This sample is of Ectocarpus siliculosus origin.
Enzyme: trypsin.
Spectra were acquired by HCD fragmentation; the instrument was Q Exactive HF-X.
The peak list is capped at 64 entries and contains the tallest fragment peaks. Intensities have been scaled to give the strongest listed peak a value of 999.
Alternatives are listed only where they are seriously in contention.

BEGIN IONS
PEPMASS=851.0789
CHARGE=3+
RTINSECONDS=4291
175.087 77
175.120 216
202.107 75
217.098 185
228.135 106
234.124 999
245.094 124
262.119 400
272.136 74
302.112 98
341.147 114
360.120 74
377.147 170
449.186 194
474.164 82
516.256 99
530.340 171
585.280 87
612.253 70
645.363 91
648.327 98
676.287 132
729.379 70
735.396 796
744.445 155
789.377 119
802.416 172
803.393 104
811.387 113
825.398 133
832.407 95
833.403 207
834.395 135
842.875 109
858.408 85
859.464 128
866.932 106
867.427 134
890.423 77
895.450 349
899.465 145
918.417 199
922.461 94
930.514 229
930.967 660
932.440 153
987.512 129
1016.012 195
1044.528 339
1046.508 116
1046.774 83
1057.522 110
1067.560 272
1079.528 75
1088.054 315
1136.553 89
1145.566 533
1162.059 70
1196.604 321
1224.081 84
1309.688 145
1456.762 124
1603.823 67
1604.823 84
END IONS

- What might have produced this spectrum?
  NFDSGGIAGEFFIEHADVDNIRK (confidence 0.99)

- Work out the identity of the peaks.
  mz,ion
228.135,int. NI
234.124,a2
245.094,b2-NH3
262.119,b2
360.120,b3-NH3
377.147,b3
530.340,y4
645.363,y5
744.445,y6
802.416,y13^2
859.464,y7
866.932,y14^2
867.427,y14^2 isotope
895.450,y15^2
922.461,y16-NH3^2
930.514,y8
930.967,y16^2
987.512,y17^2
1016.012,y18^2
1044.528,y19^2
1067.560,y9
1079.528,y20-NH3^2
1088.054,y20^2
1136.553,y21-H2O^2
1145.566,y21^2
1196.604,y10
1309.688,y11
1456.762,y12
1603.823,y13
1604.823,y13 isotope